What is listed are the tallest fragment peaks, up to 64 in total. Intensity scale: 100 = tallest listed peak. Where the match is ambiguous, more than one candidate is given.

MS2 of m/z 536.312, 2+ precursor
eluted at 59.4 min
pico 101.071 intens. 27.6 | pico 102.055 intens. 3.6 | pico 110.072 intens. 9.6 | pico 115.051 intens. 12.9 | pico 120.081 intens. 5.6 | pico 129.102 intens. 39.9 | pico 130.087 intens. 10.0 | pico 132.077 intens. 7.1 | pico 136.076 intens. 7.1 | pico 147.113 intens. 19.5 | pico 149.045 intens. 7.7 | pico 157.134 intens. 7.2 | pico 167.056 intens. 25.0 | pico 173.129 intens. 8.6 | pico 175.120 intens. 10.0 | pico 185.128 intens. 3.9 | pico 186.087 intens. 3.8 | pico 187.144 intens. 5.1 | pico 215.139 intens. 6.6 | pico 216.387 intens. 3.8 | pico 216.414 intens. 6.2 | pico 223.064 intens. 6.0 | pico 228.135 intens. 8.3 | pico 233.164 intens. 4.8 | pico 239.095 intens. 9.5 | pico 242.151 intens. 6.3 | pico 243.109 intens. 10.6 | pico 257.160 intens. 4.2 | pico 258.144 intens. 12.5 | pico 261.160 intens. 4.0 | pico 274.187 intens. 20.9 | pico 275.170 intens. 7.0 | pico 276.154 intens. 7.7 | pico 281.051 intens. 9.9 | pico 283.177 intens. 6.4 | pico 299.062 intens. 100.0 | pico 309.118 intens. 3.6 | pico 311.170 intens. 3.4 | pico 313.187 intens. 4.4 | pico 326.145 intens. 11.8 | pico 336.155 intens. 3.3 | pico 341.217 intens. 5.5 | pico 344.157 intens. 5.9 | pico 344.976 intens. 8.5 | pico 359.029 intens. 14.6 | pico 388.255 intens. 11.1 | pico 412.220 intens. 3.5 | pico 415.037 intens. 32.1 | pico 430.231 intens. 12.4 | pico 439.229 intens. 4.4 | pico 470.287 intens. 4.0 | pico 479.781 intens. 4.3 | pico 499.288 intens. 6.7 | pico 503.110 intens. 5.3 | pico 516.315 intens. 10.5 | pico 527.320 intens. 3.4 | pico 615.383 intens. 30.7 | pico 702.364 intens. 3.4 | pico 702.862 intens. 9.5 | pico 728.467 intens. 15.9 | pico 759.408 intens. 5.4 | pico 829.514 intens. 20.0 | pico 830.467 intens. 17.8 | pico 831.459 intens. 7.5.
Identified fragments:
101.07,imm Q
115.05,b2
129.10,y1-H2O
130.09,y1-NH3
147.11,y1
243.11,b3
257.16,y2-H2O
258.14,y2-NH3
275.17,y2
326.15,b4-H2O
341.22,internal IVQ
344.16,b4
388.26,y3
439.23,b5-H2O
470.29,y8-H2O++
499.29,y4-NH3
516.32,y4
615.38,y5
728.47,y6
829.51,y7
Sequence: GGQTIVQLQK [confident]
Modified residues: none; Formula: C46H82N14O15; Explained intensity: 38%; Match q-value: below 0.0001

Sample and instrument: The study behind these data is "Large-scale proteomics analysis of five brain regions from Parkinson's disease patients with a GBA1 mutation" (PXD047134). This sample is of Homo sapiens origin. Peptides were generated by digestion with trypsin. Mass spectrometer: Q Exactive HF. Fragmentation method: HCD.